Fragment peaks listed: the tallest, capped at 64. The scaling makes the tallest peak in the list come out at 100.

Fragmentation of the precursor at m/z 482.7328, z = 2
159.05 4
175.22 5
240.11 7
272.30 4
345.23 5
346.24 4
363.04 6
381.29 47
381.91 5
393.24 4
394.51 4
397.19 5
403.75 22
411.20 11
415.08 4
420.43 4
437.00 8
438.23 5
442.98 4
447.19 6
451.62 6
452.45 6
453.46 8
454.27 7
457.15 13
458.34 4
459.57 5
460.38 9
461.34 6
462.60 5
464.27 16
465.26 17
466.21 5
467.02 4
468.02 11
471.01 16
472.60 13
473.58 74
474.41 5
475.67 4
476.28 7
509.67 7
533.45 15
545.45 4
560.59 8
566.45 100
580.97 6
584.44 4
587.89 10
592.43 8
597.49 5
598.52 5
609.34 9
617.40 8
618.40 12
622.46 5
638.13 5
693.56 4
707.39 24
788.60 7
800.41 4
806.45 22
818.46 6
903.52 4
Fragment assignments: 473.58 [parent-H2O++] | 707.39 [y5] | 806.45 [y6] | 403.75 [y6++] | 464.27 [y3] | 592.43 [y4] | 240.11 [b3-H2O] | 818.46 [b7] | 800.41 [b7-H2O]
Putative IDs:
1. ASVDQWMK (prob. 99%)
Formula: C42H65N11O13S
Error: +2.7 ppm
Explained intensity: 27%
From protein: SCP-2 sterol transfer family protein (BAE27_11740, A0A1E7YL03)
Protein positions: 74-81

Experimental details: The sample was taken from Acidithiobacillus caldus. Experimental condition: strain: DSM 8584; genome: GCF_000175575.2; setting: axenic continuous culture, 38 °C; medium: Mackintosh basal salt medium with 5 mM potassium tetrathionate, pH 2.0. Digest: trypsin. Fragmentation by CID; spectra measured on LTQ Orbitrap Elite. Fragments were measured at unit resolution, so match them within 0.5 m/z.